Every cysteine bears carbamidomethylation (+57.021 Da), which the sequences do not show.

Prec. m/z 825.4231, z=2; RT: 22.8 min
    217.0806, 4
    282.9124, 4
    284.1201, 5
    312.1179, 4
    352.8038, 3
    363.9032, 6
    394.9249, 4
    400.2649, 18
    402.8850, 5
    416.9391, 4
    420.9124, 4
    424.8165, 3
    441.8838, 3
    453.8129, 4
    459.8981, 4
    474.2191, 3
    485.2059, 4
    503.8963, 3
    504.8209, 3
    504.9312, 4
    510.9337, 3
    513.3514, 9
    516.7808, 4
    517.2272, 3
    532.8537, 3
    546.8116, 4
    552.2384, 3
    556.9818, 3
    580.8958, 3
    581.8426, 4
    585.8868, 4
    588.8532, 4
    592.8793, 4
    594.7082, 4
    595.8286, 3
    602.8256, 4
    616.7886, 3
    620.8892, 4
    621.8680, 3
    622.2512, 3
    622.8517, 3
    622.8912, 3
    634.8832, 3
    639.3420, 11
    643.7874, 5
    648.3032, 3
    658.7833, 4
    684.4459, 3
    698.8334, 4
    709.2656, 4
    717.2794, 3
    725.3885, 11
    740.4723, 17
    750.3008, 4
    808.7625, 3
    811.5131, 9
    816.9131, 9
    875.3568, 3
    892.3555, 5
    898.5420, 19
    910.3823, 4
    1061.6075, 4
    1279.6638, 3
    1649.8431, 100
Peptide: AETADTYSAGVAIKPR
How sure: almost certain, 99%
Elemental formula: C71H116N20O25
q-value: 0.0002
Protein match: TonB-dependent outer membrane receptor (CCNA_01695, A0A0H3C771)
Measured neutral mass: 1648.832 Da
Peak labels: 1649.8431 [prec] | 898.5420 [y9] | 400.2649 [y3] | 740.4723 [y7] | 725.3885 [y14²⁺] | 639.3420 [y12²⁺] | 816.9131 [prec-NH3²⁺] | 811.5131 [y8] | 513.3514 [y4] | 284.1201 [b3-H2O] | 892.3555 [b9-H2O] | 581.8426 [y11²⁺] | 910.3823 [b9] | 1061.6075 [y10]

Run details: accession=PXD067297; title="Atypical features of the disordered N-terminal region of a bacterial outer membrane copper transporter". Organism: Caulobacter vibrioides NA1000. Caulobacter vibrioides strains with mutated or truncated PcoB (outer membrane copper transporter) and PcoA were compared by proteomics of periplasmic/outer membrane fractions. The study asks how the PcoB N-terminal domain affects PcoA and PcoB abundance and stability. The enzyme used for digestion was trypsin. Acquisition instrument: timsTOF Pro.